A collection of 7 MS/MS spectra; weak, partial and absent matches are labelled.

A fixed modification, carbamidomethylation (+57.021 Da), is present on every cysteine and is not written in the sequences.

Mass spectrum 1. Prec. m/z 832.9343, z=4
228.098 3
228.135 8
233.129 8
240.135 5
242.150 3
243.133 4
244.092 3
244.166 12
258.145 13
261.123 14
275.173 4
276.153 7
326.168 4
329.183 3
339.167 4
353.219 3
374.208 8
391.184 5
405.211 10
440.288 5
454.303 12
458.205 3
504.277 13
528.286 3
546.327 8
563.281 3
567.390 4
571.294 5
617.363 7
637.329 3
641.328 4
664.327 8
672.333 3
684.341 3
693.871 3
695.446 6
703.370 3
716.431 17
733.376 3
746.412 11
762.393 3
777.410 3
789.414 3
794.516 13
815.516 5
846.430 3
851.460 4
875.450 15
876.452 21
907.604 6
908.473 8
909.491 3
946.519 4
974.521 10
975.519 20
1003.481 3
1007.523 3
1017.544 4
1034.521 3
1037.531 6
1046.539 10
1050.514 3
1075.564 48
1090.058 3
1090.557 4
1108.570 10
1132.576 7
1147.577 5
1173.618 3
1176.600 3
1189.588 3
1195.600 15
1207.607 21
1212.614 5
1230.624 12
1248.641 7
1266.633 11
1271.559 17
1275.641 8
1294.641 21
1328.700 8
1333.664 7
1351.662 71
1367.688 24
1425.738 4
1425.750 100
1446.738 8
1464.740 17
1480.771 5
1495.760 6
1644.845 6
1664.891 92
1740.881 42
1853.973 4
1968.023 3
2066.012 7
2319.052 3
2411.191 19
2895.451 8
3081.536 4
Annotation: 276.153 -> y2 +EK, 391.184 -> y3 +D, 641.328 -> y5 +HL, 851.460 -> y7 +PL, 908.473 -> y8 +G, 1037.531 -> y9 +E, 1108.570 -> y10 +A, 1195.600 -> y11 +S, 1266.633 -> y12 +A, 1367.688 -> y13 +T, 684.341 -> y13^2, 1480.771 -> y14 +I, 1740.881 -> y16 +PY, 1853.973 -> y17 +L, 1968.023 -> y18 +N, 1046.539 -> b10, 1147.577 -> b11 +T, 1248.641 -> b12 +T, 258.145 -> y2-H2O, 1090.557 -> y10-H2O, 975.519 -> y18-H2O^2, 1230.624 -> b12-H2O, 329.183 -> internal TIN, 374.208 -> internal LPY
Matches:
1. AKIELSSSTETTINLPYITASAEGPLHLDEK	firm, 99%
Modified residues: none | Error: -0.1 ppm | Precursor neutral mass: 3327.708 Da

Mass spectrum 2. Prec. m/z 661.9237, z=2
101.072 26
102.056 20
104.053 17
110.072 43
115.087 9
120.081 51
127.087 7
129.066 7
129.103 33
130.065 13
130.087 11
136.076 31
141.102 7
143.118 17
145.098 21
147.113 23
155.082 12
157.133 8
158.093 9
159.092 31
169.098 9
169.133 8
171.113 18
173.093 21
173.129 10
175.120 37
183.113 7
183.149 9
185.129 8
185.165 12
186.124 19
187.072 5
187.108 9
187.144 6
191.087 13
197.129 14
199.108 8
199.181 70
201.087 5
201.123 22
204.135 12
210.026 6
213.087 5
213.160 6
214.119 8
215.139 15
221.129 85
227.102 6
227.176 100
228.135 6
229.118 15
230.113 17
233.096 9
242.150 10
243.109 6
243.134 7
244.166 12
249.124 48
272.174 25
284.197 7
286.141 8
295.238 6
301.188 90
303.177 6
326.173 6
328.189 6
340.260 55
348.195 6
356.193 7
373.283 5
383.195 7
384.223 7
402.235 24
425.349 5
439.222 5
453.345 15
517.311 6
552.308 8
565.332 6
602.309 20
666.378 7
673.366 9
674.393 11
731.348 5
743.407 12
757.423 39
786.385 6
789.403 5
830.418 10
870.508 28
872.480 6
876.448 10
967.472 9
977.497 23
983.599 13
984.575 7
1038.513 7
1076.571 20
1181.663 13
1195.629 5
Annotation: 147.113 -> y1 +K, 204.135 -> y2 +G, 301.188 -> y3 +P, 402.235 -> y4 +T, 757.423 -> y8, 870.508 -> y9 +L, 983.599 -> y10 +L, 227.176 -> b2 +LL, 340.260 -> b3 +I, 453.345 -> b4 +L, 129.103 -> y1-H2O, 130.087 -> y1-NH3, 186.124 -> y2-H2O, 187.108 -> y2-NH3, 384.223 -> y4-H2O, 199.181 -> a2, 425.349 -> a4, 243.109 -> internal GNA, 284.197 -> internal LLG, 356.193 -> internal LGNA
Matches:
1. LLILLGNALTPGK	firm, 99%
Modified residues: none | Error: -0.4 ppm | Precursor neutral mass: 1321.833 Da

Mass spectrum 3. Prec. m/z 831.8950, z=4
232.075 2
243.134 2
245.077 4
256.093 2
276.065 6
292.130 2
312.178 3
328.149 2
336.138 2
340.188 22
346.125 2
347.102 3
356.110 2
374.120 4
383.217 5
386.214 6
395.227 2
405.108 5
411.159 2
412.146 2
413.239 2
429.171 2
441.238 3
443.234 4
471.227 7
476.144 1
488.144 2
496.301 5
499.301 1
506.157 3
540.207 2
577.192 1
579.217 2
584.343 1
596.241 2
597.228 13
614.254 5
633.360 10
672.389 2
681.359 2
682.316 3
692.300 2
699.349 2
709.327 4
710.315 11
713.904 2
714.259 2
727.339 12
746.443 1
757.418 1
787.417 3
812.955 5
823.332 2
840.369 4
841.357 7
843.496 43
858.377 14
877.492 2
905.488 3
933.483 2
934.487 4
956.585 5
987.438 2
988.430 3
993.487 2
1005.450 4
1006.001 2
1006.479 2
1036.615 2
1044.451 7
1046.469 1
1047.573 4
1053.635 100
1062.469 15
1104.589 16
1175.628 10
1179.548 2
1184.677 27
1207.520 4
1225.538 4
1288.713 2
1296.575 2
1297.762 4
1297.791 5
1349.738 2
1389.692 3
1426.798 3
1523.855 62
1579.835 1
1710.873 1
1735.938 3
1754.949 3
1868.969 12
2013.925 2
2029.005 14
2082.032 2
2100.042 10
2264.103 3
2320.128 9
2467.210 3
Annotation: 312.178 -> y2 +HR, 383.217 -> y3 +A, 496.301 -> y4 +L, 633.360 -> y5 +H, 746.443 -> y6 +I, 843.496 -> y7 +P, 956.585 -> y8 +L, 1053.635 -> y9 +P, 1184.677 -> y10 +M, 1297.762 -> y11 +L, 1426.798 -> y12 +E, 713.904 -> y12^2, 1523.855 -> y13 +P, 812.955 -> y14^2 +T, 1868.969 -> y16 +DE, 2029.005 -> y17 +C, 2100.042 -> y18 +A, 2320.128 -> y20 +GY, 2467.210 -> y21 +F, 429.171 -> b5, 614.254 -> b7 +QG, 727.339 -> b8 +L, 858.377 -> b9 +M, 1005.450 -> b10 +F, 1062.469 -> b11 +G, 1225.538 -> b12 +Y, 1296.575 -> b13 +A, 1036.615 -> y9-NH3, 1735.938 -> y15-H2O, 1006.001 -> y17-H2O^2, 2082.032 -> y18-H2O, 411.159 -> b5-H2O, 412.146 -> b5-NH3, 540.207 -> b6-NH3, 596.241 -> b7-H2O, 597.228 -> b7-NH3, 709.327 -> b8-H2O, 710.315 -> b8-NH3, 840.369 -> b9-H2O, 841.357 -> b9-NH3, 987.438 -> b10-H2O, 988.430 -> b10-NH3, 1044.451 -> b11-H2O, 1207.520 -> b12-H2O, 699.349 -> a8, 232.075 -> internal AC, 243.134 -> internal EL, 245.077 -> internal DE, 276.065 -> internal CD, 292.130 -> internal GYA, 328.149 -> internal ETP, 336.138 -> internal MFG, 340.188 -> internal PEL, 346.125 -> internal DET, 347.102 -> internal ACD, 405.108 -> internal CDE, 441.238 -> internal TPEL, 471.227 -> internal PELM, 476.144 -> internal ACDE, 506.157 -> internal CDET
Matches:
1. QGAGDQGLMFGYACDETPELMPLPIHLAHR	firm, 99%
Modified residues: only the fixed ones | Error: -0.5 ppm | Precursor neutral mass: 3323.551 Da

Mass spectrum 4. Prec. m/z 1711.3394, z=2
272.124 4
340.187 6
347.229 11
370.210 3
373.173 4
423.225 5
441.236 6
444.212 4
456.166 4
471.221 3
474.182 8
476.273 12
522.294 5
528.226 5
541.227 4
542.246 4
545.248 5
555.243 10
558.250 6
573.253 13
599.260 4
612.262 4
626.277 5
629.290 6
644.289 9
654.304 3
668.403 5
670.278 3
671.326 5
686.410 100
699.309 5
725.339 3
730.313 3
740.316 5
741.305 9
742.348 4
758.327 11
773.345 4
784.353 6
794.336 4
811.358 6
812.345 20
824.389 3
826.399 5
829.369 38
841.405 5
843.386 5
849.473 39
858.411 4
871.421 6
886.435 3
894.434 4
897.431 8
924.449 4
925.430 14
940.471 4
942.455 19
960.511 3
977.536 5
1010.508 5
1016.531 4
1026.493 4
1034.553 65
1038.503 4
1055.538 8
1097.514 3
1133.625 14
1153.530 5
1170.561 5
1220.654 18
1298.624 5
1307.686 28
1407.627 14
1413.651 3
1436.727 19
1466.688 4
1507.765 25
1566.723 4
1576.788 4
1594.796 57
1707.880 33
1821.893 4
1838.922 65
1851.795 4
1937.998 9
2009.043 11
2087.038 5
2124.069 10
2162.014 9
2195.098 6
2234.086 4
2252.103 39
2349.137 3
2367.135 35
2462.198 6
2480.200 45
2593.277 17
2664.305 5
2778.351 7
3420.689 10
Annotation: 347.229 -> y3 +TVK, 476.273 -> y4 +E, 686.410 -> y6 +PI, 849.473 -> y7 +Y, 977.536 -> y8 +Q, 1034.553 -> y9 +G, 1133.625 -> y10 +V, 1220.654 -> y11 +S, 1307.686 -> y12 +S, 1436.727 -> y13 +E, 1507.765 -> y14 +A, 1594.796 -> y15 +S, 1707.880 -> y16 +L, 1838.922 -> y17 +M, 1937.998 -> y18 +V, 2009.043 -> y19 +A, 2124.069 -> y20 +D, 2195.098 -> y21 +A, 2252.103 -> y22 +G, 2367.135 -> y23 +D, 272.124 -> b3 +AEA, 474.182 -> b5 +SD, 573.253 -> b6 +V, 644.289 -> b7 +A, 758.327 -> b8 +N, 829.369 -> b9 +A, 942.455 -> b10 +I, 1055.538 -> b11 +L, 1170.561 -> b12 +D, 1298.624 -> b14 +GA, 1413.651 -> b15 +D, 668.403 -> y6-H2O, 960.511 -> y8-NH3, 1576.788 -> y15-H2O, 1821.893 -> y17-NH3, 2234.086 -> y22-H2O, 2349.137 -> y23-H2O, 2462.198 -> y24-H2O, 555.243 -> b6-H2O, 626.277 -> b7-H2O, 740.316 -> b8-H2O, 741.305 -> b8-NH3, 811.358 -> b9-H2O, 812.345 -> b9-NH3, 924.449 -> b10-H2O, 925.430 -> b10-NH3, 1038.503 -> b11-NH3, 1153.530 -> b12-NH3, 1466.688 -> b16-H2O, 1566.723 -> b17-NH3, 340.187 -> internal PIE, 370.210 -> internal ANAI, 373.173 -> internal ASDV, 441.236 -> internal PIET
Matches:
1. AEASDVANAILDGADAVMLSAESSVGQYPIETVK	firm, 99%
Modified residues: none | Error: +1.1 ppm | Precursor neutral mass: 3420.664 Da

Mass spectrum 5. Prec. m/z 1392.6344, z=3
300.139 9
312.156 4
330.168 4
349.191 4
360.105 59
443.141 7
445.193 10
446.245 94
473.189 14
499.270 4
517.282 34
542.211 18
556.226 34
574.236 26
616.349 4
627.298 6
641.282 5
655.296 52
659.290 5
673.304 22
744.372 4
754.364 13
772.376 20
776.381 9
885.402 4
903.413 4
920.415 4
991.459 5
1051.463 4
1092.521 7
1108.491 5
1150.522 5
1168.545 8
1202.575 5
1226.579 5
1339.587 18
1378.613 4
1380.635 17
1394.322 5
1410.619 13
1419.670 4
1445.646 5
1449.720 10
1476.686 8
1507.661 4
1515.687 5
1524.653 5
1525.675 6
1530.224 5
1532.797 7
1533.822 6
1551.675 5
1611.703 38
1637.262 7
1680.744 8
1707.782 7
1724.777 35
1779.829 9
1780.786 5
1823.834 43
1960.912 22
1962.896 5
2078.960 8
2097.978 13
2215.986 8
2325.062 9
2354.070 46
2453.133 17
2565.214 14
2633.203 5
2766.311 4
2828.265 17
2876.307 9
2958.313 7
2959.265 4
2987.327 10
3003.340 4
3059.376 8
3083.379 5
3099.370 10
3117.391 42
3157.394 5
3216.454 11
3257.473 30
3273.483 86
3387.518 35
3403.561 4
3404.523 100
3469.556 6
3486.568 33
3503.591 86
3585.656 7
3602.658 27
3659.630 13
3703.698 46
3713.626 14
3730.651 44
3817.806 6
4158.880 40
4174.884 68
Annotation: 349.191 -> y3 +MAK, 446.245 -> y4 +P, 517.282 -> y5 +A, 616.349 -> y6 +V, 776.381 -> y7 +C, 991.459 -> y9 +TN, 1092.521 -> y10 +T, 1339.587 -> y12 +SC, 1410.619 -> y13 +A, 1524.653 -> y14 +N, 1611.703 -> y15 +S, 1724.777 -> y16 +I, 1823.834 -> y17 +V, 1960.912 -> y18 +H, 2097.978 -> y19 +H, 2354.070 -> y22 +AAN, 1380.635 -> y25^2 +KYD, 3003.340 -> y27 +QD, 3117.391 -> y28 +N, 3216.454 -> y29 +V, 3273.483 -> y30 +G, 1637.262 -> y30^2, 3404.523 -> y31 +M, 3503.591 -> y32 +V, 3602.658 -> y33 +V, 3703.698 -> y34 +T, 360.105 -> b3 +DED, 473.189 -> b4 +I, 574.236 -> b5 +T, 673.304 -> b6 +V, 772.376 -> b7 +V, 903.413 -> b8 +M, 1707.782 -> b15, 2078.960 -> b19, 2215.986 -> b20 +H, 1108.491 -> b20^2, 1226.579 -> b22^2 +HV, 2565.214 -> b23 +I, 2766.311 -> b25 +SN, 1780.786 -> b32^2, 3659.630 -> b33 +V, 3730.651 -> b34 +A, 1507.661 -> y14-NH3, 1168.545 -> y22-H2O^2, 3099.370 -> y28-H2O, 3387.518 -> y31-NH3, 3486.568 -> y32-NH3, 3585.656 -> y33-NH3, 556.226 -> b5-H2O, 655.296 -> b6-H2O, 754.364 -> b7-H2O, 885.402 -> b8-H2O, 3713.626 -> b34-NH3, 445.193 -> a4, 300.139 -> internal APM, 312.156 -> internal DIT-H2O, 330.168 -> internal DIT
Matches:
1. DEDITVVMGVNQDKYDAANHHVISNASCTTNCVAPMAK	firm, 99%
Modified residues: only the fixed ones | Error: -0.1 ppm | Precursor neutral mass: 4174.881 Da

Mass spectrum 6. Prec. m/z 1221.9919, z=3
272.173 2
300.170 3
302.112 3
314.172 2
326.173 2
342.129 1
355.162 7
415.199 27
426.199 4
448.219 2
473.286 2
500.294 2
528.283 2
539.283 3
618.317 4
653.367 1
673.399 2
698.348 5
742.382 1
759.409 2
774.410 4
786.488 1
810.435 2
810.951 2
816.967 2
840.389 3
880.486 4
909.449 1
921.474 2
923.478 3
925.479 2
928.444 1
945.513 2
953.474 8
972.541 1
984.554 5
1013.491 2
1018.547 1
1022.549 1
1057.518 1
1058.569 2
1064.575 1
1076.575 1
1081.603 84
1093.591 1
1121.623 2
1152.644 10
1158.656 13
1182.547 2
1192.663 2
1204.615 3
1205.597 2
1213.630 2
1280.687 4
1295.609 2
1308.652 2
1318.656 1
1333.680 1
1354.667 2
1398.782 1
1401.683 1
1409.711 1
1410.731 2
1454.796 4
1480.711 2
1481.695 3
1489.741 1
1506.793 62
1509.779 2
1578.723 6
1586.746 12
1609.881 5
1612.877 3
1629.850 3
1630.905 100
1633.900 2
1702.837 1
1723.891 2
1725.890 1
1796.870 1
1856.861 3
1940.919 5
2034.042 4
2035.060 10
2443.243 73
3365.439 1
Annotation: 1076.575 -> y19^2, 1506.793 -> y29^2, 1612.877 -> y31^2 +VL, 539.283 -> b5, 1081.603 -> b11, 314.172 -> y5-NH3^2, 1333.680 -> y25-H2O^2, 1064.575 -> b11-NH3
Matches:
1. DPARVLVTGATGFVGAFLIDRLAHATGAELLCPVR	speculative, 25%
2. PDLGTDRTAATLGTLDHLPATPALLQQRLTHTLR	speculative, 20%
3. other	tentative, 55%
Precursor neutral mass: 3662.954 Da

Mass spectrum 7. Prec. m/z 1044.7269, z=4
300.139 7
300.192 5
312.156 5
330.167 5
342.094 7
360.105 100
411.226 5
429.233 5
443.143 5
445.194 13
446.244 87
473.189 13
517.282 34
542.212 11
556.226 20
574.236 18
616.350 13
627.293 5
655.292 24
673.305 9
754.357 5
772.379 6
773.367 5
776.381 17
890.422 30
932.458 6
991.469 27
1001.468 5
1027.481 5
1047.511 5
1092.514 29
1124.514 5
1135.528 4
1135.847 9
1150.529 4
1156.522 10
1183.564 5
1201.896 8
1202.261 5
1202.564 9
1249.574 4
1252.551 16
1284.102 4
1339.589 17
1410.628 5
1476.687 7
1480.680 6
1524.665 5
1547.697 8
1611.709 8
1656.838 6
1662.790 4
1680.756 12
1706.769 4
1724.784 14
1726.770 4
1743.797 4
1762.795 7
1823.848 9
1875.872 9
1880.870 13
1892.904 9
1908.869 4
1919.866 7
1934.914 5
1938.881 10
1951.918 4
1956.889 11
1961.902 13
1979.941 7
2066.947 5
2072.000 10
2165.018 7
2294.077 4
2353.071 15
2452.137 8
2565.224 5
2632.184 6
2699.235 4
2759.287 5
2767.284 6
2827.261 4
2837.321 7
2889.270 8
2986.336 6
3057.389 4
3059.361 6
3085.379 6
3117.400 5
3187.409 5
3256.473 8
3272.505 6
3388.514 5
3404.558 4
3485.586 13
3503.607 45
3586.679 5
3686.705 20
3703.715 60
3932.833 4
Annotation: 446.244 -> y4, 517.282 -> y5 +A, 616.350 -> y6 +V, 776.381 -> y7 +C, 890.422 -> y8 +N, 991.469 -> y9 +T, 1092.514 -> y10 +T, 1252.551 -> y11 +C, 1339.589 -> y12 +S, 1410.628 -> y13 +A, 1524.665 -> y14 +N, 1611.709 -> y15 +S, 1724.784 -> y16 +I, 1823.848 -> y17 +V, 2632.184 -> y24, 3117.400 -> y28, 3404.558 -> y31 +MGV, 1135.528 -> y31^3, 3503.607 -> y32 +V, 3703.715 -> y34 +TV, 360.105 -> b3 +DED, 473.189 -> b4 +I, 574.236 -> b5 +T, 673.305 -> b6 +V, 772.379 -> b7 +V, 2353.071 -> b21, 2452.137 -> b22 +V, 2565.224 -> b23 +I, 2837.321 -> b26 +SNA, 1706.769 -> y16-H2O, 2986.336 -> y27-NH3, 3256.473 -> y30-NH3, 3485.586 -> y32-H2O, 1743.797 -> y32-NH3^2, 3686.705 -> y34-NH3, 342.094 -> b3-H2O, 556.226 -> b5-H2O, 655.292 -> b6-H2O, 754.357 -> b7-H2O, 1156.522 -> b11-NH3, 445.194 -> a4, 300.139 -> internal APM, 300.192 -> internal TVV, 312.156 -> internal DIT-H2O, 330.167 -> internal DIT, 429.233 -> internal DITV
Matches:
1. DEDITVVMGVNQDKYDAANHHVISNASCTTNCVAPMAK	firm, 99%
Modified residues: only the fixed ones | Error: -0.8 ppm | Precursor neutral mass: 4174.878 Da

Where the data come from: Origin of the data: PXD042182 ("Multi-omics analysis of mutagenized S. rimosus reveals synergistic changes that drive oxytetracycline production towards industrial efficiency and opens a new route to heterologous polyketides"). Biological source: Streptomyces rimosus subsp. rimosus. Enzyme used for proteolysis: trypsin. Instrument for these spectra: Q Exactive HF. Fragment peaks have been charge-reduced to 1+ wherever their charge could be determined.